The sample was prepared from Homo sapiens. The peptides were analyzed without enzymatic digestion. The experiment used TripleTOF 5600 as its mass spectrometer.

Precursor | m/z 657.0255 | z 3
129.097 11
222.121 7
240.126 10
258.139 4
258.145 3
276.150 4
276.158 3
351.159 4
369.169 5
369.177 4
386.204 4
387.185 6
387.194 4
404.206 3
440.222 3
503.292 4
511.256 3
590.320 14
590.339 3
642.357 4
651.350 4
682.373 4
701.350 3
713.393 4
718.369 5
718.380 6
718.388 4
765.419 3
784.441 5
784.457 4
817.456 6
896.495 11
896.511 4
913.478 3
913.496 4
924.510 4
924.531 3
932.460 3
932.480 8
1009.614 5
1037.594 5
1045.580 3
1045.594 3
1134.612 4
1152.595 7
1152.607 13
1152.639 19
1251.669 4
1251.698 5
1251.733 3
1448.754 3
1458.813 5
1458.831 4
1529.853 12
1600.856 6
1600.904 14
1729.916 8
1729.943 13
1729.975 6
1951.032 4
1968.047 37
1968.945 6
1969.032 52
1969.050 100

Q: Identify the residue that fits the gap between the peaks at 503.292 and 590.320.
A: Spacing 87.028 -> serine (S), residue mass 87.032.

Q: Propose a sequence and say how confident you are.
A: (pyro)-QKEAASRGILDVQSVQEK (prob. 0.99)

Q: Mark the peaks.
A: 222.121 -> b(2)-H2O, 240.126 -> b(2), 258.145 -> y(2)-H2O, 276.158 -> y(2), 351.159 -> b(3)-H2O, 369.177 -> b(3), 386.204 -> y(3)-H2O, 387.185 -> y(3)-NH3, 404.206 -> y(3), 440.222 -> b(4), 503.292 -> y(4), 511.256 -> b(5), 590.320 -> y(5), 651.350 -> parent-NH3(3+), 701.350 -> y(6)-NH3, 718.369 -> y(6), 765.419 -> y(14)(2+), 817.456 -> y(7), 896.511 -> a(9), 924.510 -> b(9), 932.460 -> y(8), 1037.594 -> b(10), 1045.580 -> y(9), 1134.612 -> b(11)-H2O, 1152.595 -> b(11), 1251.669 -> b(12), 1448.754 -> b(14)-H2O, 1458.813 -> y(13), 1529.853 -> y(14), 1600.856 -> y(15), 1729.916 -> y(16), 1969.050 -> parent

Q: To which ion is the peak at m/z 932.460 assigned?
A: m/z 932.460 is y(8): the last 8 residues (DVQSVQEK), charge 1+.

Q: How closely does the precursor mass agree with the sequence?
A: The mass error is +13.7 ppm, as the calculated m/z is 657.0165.